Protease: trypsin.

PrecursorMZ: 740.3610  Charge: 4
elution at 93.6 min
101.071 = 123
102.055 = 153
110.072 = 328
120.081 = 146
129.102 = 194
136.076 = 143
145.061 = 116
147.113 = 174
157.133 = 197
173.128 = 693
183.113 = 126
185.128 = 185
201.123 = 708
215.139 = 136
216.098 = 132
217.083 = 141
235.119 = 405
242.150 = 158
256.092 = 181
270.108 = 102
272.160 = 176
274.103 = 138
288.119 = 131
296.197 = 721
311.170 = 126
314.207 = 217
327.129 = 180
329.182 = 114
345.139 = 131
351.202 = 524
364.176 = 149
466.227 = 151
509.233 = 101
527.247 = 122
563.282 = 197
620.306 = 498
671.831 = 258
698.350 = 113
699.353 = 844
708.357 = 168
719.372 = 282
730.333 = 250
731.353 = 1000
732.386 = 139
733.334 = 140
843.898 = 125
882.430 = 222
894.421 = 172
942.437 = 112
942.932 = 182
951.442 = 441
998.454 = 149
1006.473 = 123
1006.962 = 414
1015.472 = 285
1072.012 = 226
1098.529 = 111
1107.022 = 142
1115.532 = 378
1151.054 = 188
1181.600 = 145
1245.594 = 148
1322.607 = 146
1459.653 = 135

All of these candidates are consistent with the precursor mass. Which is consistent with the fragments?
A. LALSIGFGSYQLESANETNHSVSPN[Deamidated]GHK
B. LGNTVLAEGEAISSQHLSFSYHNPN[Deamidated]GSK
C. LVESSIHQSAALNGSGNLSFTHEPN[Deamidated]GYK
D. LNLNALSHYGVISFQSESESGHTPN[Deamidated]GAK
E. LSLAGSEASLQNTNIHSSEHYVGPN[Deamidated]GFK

The peptide is LSLAGSEASLQNTNIHSSEHYVGPN[Deamidated]GFK (E). Match counts for b and y ions: 3 for A, 1 for B, 1 for C, 2 for D and 19 for E.

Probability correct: 98%
Annotation:
m/z 101.071: Imm-Q
m/z 102.055: Imm-E
m/z 110.072: Imm-H
m/z 120.081: Imm-F
m/z 129.102: y1-H2O
m/z 136.076: Imm-Y
m/z 145.061: int GS
m/z 147.113: y1
m/z 157.133: int LA-CO
m/z 173.128: a2
m/z 183.113: b2-H2O
m/z 185.128: int LA
m/z 201.123: b2
m/z 216.098: int NT
m/z 217.083: int SE
m/z 242.150: int LQ
m/z 256.092: int GSE-H2O
m/z 270.108: int GPN[Deamidated]
m/z 272.160: int SLA
m/z 274.103: int GSE
m/z 288.119: int SEA
m/z 296.197: b3-H2O
m/z 311.170: int SLQ-H2O
m/z 314.207: b3
m/z 327.129: int GPN[Deamidated]G
m/z 329.182: int SLQ
m/z 345.139: int AGSE
m/z 351.202: y3
m/z 466.227: y4
m/z 563.282: y5
m/z 620.306: y6
m/z 719.372: y7
m/z 730.333: y13++
m/z 843.898: y15++
m/z 882.430: y8
m/z 894.421: y16++
m/z 942.437: y17-H2O++
m/z 942.932: y17-NH3++
m/z 951.442: y17++
m/z 1006.473: y18-H2O++
m/z 1006.962: y18-NH3++
m/z 1015.472: y18++
m/z 1072.012: y19++
m/z 1107.022: y20-NH3++
m/z 1115.532: y20++
m/z 1151.054: y21++
m/z 1322.607: y12
m/z 1459.653: y13